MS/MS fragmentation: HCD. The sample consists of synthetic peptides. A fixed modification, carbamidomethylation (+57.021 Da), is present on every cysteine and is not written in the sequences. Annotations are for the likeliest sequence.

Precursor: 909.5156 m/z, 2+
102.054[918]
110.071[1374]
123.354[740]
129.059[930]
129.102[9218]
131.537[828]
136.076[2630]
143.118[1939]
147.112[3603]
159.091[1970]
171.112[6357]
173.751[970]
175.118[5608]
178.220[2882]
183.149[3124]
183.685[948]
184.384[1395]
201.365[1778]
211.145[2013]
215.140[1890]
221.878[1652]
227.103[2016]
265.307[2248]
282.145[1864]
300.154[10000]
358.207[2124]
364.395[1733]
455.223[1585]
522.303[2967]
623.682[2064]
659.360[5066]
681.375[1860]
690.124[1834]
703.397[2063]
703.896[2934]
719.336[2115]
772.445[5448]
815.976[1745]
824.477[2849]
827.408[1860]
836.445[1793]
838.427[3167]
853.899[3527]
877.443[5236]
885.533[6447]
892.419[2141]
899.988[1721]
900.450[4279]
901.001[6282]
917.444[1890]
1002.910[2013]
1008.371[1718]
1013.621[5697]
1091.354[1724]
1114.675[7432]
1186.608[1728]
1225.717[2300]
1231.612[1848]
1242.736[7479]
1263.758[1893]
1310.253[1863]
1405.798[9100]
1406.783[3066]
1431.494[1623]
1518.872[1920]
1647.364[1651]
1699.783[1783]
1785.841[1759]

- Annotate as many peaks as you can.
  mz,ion
102.05,E immonium
110.07,H immonium
136.08,Y immonium
143.12,a2
171.11,b2
175.12,y1
282.15,b3-H2O
300.15,b3
358.21,internal QTK
522.30,y4
659.36,y5
703.40,y11^2
703.90,y11^2+i
772.45,y6
824.48,y13^2
885.53,y7
901.00,prec-NH3^2
1013.62,y8
1114.68,y9
1225.72,y10-NH3
1242.74,y10
1405.80,y11
1518.87,y12

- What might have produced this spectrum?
  GLEIYQTKLLHYLAR
Confidence in the match: secure, 99%

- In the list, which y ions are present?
  y1, y4, y5, y6, y7, y8, y9, y10, y11, y12 and y13.

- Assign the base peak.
  The ion at m/z 300.154 is b3, corresponding to the first 3 residues (GLE), charge 1+.

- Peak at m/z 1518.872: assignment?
  m/z 1518.872 is labelled y12, which refers to the last 12 residues (IYQTKLLHYLAR), charge 1+.